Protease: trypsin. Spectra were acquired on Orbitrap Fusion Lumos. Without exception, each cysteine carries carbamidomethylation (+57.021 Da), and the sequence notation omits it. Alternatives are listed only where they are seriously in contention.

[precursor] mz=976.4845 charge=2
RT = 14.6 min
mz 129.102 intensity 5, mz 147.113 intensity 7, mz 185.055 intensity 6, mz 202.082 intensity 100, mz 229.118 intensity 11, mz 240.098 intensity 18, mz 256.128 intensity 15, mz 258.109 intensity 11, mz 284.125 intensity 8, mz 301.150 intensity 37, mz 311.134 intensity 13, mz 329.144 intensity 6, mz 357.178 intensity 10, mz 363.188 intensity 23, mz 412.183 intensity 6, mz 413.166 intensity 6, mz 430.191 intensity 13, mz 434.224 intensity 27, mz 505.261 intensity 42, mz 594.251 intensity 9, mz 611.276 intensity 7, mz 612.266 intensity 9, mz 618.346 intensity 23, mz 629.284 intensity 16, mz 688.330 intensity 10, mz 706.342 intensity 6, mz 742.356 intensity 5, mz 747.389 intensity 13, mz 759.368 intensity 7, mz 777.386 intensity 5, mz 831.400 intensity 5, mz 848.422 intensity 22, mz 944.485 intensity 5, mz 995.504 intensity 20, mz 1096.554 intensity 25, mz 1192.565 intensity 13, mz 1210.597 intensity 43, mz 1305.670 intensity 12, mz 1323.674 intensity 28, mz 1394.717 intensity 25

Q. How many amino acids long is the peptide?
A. Number of residues: 18.

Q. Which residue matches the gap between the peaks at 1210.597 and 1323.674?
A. Delta = 113.077; match: leucine or isoleucine (L/I) (residue mass 113.084).

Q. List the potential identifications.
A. SNVEQALNTFTEIAASEK
Reliability: 99%
Other candidates: none close

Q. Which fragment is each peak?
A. b2 (202.082), y11 (1210.597), y5 (505.261), b3 (301.150), y12 (1323.674), y4 (434.224), y10 (1096.554), y13 (1394.717), y6 (618.346), y3 (363.188), y9 (995.504), internal EQ-H2O (240.098), b6 (629.284), internal EQA-H2O (311.134), b4 (430.191), y7 (747.389), y12-H2O (1305.670), internal VE (229.118), internal EQ (258.109), internal VEQ (357.178), b6-NH3 (612.266), b3-NH3 (284.125), b6-H2O (611.276), y1 (147.113), internal EQA (329.144), b2-NH3 (185.055), b4-NH3 (413.166), b4-H2O (412.183), y8-NH3 (831.400), y1-H2O (129.102)

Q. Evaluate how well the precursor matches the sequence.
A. We calculate m/z 976.4840, so the error is +0.5 ppm.

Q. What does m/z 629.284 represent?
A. The peak at m/z 629.284 is b6: the first 6 residues (SNVEQA), charge 1+.

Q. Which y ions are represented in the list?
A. y1, y3, y4, y5, y6, y7, y9, y10, y11, y12 and y13.

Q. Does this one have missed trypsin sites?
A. Count: 0.